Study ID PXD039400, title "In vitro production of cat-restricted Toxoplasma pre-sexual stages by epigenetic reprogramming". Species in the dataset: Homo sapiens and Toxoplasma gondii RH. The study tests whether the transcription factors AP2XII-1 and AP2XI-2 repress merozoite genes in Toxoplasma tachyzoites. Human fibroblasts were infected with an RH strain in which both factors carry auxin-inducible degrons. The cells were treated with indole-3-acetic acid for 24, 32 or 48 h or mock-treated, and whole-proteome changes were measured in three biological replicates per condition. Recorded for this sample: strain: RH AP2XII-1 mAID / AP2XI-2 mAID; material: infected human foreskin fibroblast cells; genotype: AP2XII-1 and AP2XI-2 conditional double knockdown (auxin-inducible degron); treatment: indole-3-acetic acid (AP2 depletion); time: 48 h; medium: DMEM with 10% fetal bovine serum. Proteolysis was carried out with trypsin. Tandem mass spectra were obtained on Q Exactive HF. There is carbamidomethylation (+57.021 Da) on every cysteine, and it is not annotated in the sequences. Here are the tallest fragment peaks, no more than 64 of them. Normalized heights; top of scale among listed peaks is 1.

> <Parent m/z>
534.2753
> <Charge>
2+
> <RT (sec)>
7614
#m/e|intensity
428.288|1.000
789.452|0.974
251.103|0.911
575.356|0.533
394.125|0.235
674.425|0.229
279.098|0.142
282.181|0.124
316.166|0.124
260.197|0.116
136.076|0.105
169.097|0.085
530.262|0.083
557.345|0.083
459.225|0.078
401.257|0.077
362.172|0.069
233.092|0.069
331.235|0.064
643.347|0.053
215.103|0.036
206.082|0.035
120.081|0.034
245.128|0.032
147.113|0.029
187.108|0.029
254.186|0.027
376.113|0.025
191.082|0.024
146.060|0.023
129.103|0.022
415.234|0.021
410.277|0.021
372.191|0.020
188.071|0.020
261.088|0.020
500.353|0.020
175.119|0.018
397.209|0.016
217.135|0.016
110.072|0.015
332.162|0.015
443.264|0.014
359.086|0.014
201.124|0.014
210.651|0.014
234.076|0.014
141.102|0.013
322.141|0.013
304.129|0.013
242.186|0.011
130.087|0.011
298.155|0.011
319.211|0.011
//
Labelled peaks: {"147.113": "y1", "260.197": "y2", "331.235": "y3", "428.288": "y4", "575.356": "y5", "674.425": "y6", "789.452": "y7", "279.098": "b2", "394.125": "b3", "129.103": "y1-H2O", "130.087": "y1-NH3", "242.186": "y2-H2O", "410.277": "y4-H2O", "261.088": "b2-H2O", "376.113": "b3-H2O", "251.103": "a2", "141.102": "internal PA-CO", "169.097": "internal PA", "187.108": "internal DV-CO", "215.103": "internal DV", "217.135": "internal FP-CO", "245.128": "internal FP", "282.181": "internal PAI", "316.166": "internal FPA", "362.172": "internal DVF", "415.234": "internal VFPA", "459.225": "internal DVFP", "120.081": "Imm-F", "136.076": "Imm-Y"}
Proposed sequence: DYDVFPAIK
How sure: confident
Other candidates: nothing close
PTMs: none | Precursor error: +2.4 ppm | Intensity explained: 88% | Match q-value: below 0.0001 | Species: Toxoplasma gondii